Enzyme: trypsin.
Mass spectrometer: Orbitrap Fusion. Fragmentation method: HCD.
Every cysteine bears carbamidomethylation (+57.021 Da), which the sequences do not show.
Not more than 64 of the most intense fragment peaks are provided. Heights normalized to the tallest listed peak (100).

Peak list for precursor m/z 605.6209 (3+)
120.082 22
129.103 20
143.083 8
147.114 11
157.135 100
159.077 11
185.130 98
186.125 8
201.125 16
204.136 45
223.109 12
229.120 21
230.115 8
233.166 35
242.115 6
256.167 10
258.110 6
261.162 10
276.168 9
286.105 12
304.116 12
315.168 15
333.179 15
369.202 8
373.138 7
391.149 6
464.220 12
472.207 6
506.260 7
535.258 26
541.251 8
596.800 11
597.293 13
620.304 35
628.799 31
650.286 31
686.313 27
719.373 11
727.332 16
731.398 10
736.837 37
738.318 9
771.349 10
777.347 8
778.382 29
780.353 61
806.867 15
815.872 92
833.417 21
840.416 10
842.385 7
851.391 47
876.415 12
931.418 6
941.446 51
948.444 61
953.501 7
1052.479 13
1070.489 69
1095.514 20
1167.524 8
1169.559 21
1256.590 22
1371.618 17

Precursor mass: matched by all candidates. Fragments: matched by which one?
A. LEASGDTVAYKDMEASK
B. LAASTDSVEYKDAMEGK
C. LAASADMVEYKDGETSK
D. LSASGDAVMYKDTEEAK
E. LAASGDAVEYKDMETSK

B. Number of matched b and y ions: 2 for A, 20 for B, 8 for C, 3 for D and 7 for E.

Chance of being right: 0.99
Peak annotations:
| m/z | ion |
|---|---|
| 129.103 | y(1)-H2O |
| 143.083 | int AA |
| 147.114 | y(1) |
| 157.135 | a(2) |
| 159.077 | int AS |
| 185.130 | b(2) |
| 186.125 | y(2)-H2O |
| 201.125 | int VE-CO |
| 204.136 | y(2) |
| 229.120 | int VE |
| 230.115 | int AAS |
| 256.167 | b(3) |
| 286.105 | int STD-H2O |
| 304.116 | int STD |
| 315.168 | y(3)-H2O |
| 333.179 | y(3) |
| 391.149 | int STDS |
| 464.220 | y(4) |
| 535.258 | y(5) |
| 628.799 | y(11)^2 |
| 650.286 | y(6) |
| 686.313 | y(12)^2 |
| 736.837 | y(13)^2 |
| 771.349 | y(14)-H2O^2 |
| 778.382 | y(7) |
| 780.353 | y(14)^2 |
| 806.867 | y(15)-H2O^2 |
| 815.872 | y(15)^2 |
| 842.385 | y(16)-H2O^2 |
| 851.391 | y(16)^2 |
| 941.446 | y(8) |
| 1052.479 | y(9)-H2O |
| 1070.489 | y(9) |
| 1169.559 | y(10) |
| 1256.590 | y(11) |
| 1371.618 | y(12) |